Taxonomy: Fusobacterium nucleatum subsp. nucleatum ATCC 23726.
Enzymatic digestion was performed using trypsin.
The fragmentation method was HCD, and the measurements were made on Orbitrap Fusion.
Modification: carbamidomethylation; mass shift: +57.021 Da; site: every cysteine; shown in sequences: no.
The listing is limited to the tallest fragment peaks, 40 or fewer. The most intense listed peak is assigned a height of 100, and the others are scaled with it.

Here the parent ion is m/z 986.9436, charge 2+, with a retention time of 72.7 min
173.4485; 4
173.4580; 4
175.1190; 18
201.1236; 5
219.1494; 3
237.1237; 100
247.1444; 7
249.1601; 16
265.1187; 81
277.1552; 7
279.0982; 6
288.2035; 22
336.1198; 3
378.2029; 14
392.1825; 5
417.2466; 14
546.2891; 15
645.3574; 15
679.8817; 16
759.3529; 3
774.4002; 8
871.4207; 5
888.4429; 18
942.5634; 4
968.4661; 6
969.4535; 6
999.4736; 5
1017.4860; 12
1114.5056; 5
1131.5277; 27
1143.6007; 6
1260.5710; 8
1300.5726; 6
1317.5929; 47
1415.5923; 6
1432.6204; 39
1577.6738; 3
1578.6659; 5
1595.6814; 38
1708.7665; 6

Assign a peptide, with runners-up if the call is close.
TYIYDGENENEVEEIR (0.99)

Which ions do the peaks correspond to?
175.12 [y1]; 237.12 [a2]; 249.16 [int(YI-CO)]; 265.12 [b2]; 277.16 [int(YI)]; 279.10 [int(YD)]; 288.20 [y2]; 336.12 [int(YDG)]; 378.20 [b3]; 392.18 [int(IYD)]; 417.25 [y3]; 546.29 [y4]; 645.36 [y5]; 774.40 [y6]; 871.42 [y7-NH3]; 888.44 [y7]; 999.47 [y8-H2O]; 1017.49 [y8]; 1114.51 [y9-NH3]; 1131.53 [y9]; 1260.57 [y10]; 1300.57 [y11-NH3]; 1317.59 [y11]; 1415.59 [y12-NH3]; 1432.62 [y12]; 1577.67 [y13-H2O]; 1578.67 [y13-NH3]; 1595.68 [y13]; 1708.77 [y14]

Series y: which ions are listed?
y1, y2, y3, y4, y5, y6, y7, y8, y9, y10, y11, y12, y13 and y14.

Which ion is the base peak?
That's a2 at m/z 237.1237, in other words the first 2 residues (TY), charge 1+, minus CO.